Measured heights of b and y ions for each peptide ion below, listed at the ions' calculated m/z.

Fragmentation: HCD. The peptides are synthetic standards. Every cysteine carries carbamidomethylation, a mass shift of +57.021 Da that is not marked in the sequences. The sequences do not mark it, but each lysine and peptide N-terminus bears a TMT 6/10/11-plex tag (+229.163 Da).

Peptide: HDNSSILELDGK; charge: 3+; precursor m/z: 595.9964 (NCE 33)
274.666 2 y3++
298.653 11 b3++
331.208 2 y4++
342.169 13 b4++
367.229 3 b1
376.276 12 y1
385.685 32 b5++
433.297 85 y2
442.227 31 b6++
482.256 6 b2
498.769 19 b7++
548.324 100 y3
563.291 17 b8++
661.408 49 y4
683.331 6 b4
770.363 39 b5
790.451 33 y5
883.447 42 b6
903.535 14 y6
996.531 13 b7
1125.574 11 b8

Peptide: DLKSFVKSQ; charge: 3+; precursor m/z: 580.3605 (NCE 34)
147.076 9 y1
234.108 9 y2
345.197 91 b1
408.273 45 b3++
451.789 36 b4++
458.281 18 b2
525.323 73 b5++
574.858 64 b6++
591.366 55 y3
641.400 36 y7++
690.435 36 y4
697.942 100 y8++
753.487 9 b7++
815.539 5 b3
837.503 14 y5
924.535 23 y6
1049.640 5 b5
1148.708 5 b6

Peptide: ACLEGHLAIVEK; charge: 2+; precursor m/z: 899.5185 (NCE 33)
301.207 31 b1
376.276 100 y1
449.226 12 b6++
461.238 34 b2
505.318 58 y2
505.768 5 b7++
519.829 3 y7++
541.287 23 b8++
574.322 23 b3
597.829 8 b9++
604.387 50 y3
612.861 3 y9++
703.365 48 b4
711.884 3 b11++
717.471 33 y4
749.418 7 y11++
760.386 34 b5
788.508 55 y5
897.445 55 b6
901.592 34 y6
1010.529 34 b7
1038.651 10 y7
1081.566 31 b8
1095.672 22 y8
1194.650 23 b9
1224.715 10 y9
1293.719 13 b10
1337.799 4 y10
1422.761 11 b11
1497.830 4 y11

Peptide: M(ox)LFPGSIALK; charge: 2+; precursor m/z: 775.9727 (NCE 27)
376.276 30 y1
377.206 25 b1
489.360 15 y2
490.290 30 b2
560.397 20 y3
637.358 95 b3
914.587 100 y7
1061.656 20 y8
1174.740 15 y9
1175.670 15 b9

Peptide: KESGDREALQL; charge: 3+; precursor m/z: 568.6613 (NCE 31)
132.102 28 y1
260.160 17 y2
294.218 14 b1++
358.739 39 b2++
402.255 11 b3++
488.279 100 b5++
559.278 19 y10++
566.330 17 b6++
666.370 44 b8++
722.912 81 b9++
729.425 47 y6
786.941 56 b10++
901.474 8 y8
988.506 33 y9
1117.548 22 y10

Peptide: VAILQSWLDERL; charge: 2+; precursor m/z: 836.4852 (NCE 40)
132.102 1 y1
288.203 28 y2
329.239 56 b1
400.276 86 b2
417.246 100 y3
513.360 60 b3
532.273 6 y4
626.444 31 b4
645.357 2 y5
754.502 18 b5
770.938 1 b11++
831.436 3 y6
841.534 17 b6
918.468 5 y7
1027.614 2 b7
1046.526 9 y8
1159.611 10 y9
1255.725 5 b9
1272.695 4 y10
1343.732 9 y11
1384.767 2 b10

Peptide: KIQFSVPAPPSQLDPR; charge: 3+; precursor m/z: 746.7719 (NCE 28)
175.119 2 y1
272.172 100 y2
350.760 1 b2++
414.789 4 b3++
455.243 7 y8++
488.323 4 b4++
531.839 18 b5++
539.288 3 y10++
581.373 39 b6++
629.900 1 b7++
665.418 12 b8++
713.945 1 b9++
715.373 1 y6
909.479 2 y8
984.072 13 b14++
1062.671 1 b5
1077.569 7 y10
1161.740 4 b6
1329.829 2 b8

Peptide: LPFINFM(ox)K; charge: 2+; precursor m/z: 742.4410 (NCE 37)
343.254 100 b1
376.276 18 y1
440.307 4 b2
523.311 5 y2
571.318 3 y7++
587.375 14 b3
670.380 6 y3
700.460 11 b4
784.422 9 y4
814.502 10 b5
897.507 4 y5
961.571 5 b6
1044.575 4 y6
1141.628 18 y7

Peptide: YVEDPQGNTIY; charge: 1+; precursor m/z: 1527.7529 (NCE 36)
393.234 50 b1
492.302 24 b2
621.345 24 b3
736.371 100 b4
833.424 3 b5
961.483 5 b6
1018.504 3 b7
1132.547 5 b8

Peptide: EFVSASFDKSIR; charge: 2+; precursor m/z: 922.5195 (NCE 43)
175.119 35 y1
288.203 5 y2
359.213 100 b1
375.235 6 y3
506.281 56 b2
605.350 22 b3
692.382 18 b4
732.493 58 y4
735.406 6 b9++
763.419 8 b5
850.451 6 b6
1081.620 5 y7
1112.546 9 b8
1152.657 4 y8
1239.689 8 y9
1485.826 6 y11
1669.920 4 b11

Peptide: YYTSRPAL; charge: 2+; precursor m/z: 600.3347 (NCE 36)
132.102 6 y1
203.139 7 y2
300.192 56 y3
393.234 44 b1
450.742 100 b5++
456.293 6 y4
499.269 7 b6++
534.787 23 b7++
556.297 54 b2
644.373 26 y6
657.345 59 b3
744.377 41 b4
807.436 74 y7

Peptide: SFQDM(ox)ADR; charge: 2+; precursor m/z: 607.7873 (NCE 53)
175.119 100 y1
290.146 9 y2
317.202 41 b1
361.183 14 y3
464.271 25 b2
592.329 10 b3
707.356 21 b4

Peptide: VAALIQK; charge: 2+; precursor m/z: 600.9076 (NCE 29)
329.239 81 b1
376.276 38 y1
400.276 49 b2
471.313 50 b3
504.334 69 y2
584.397 71 b4
617.418 68 y3
697.481 54 b5
730.502 45 y4
801.540 46 y5
825.540 28 b6
872.577 100 y6

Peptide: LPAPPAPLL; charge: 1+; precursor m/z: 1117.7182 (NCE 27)
342.239 3 y3
343.254 15 b1
440.307 3 b2
510.329 2 y5
511.344 37 b3
607.381 100 y6
608.397 7 b4
678.419 2 y7
775.471 39 y8
776.487 28 b6
986.624 7 b8